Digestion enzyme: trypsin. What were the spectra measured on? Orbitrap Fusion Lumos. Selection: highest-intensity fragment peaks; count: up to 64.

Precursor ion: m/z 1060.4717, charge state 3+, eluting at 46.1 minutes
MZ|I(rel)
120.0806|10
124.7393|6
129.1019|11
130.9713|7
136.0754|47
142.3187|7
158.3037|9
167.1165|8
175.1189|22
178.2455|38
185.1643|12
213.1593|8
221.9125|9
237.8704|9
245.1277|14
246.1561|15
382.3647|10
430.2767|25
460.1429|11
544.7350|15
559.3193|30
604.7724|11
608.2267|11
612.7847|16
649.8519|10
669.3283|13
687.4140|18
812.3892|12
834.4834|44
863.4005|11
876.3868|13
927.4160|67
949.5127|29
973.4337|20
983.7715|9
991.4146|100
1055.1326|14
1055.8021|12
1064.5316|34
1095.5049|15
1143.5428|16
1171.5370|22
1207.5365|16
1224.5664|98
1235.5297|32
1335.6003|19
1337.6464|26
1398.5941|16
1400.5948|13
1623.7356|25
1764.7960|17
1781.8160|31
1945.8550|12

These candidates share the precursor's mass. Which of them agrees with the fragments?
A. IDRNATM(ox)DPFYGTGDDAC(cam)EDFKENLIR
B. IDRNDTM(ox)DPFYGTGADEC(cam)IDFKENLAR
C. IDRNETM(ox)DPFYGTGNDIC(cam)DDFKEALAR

Candidate C: IDRNETM(ox)DPFYGTGNDIC(cam)DDFKEALAR.

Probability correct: 0.99
Annotated peaks:
imm. F	120.0806
imm. Y	136.0754
y1	175.1189
int PF	245.1277
y2	246.1561
y4	430.2767
b9^2	544.7350
y5	559.3193
y10^2	612.7847
y11^2	669.3283
y6	687.4140
b7-64	812.3892
y7	834.4834
b7	876.3868
b8-64	927.4160
y8	949.5127
b8	991.4146
y9	1064.5316
b10-64	1171.5370
y10-17	1207.5365
y10	1224.5664
b10	1235.5297
y11	1337.6464
b11	1398.5941
y14	1623.7356
y16-17	1764.7960
y16	1781.8160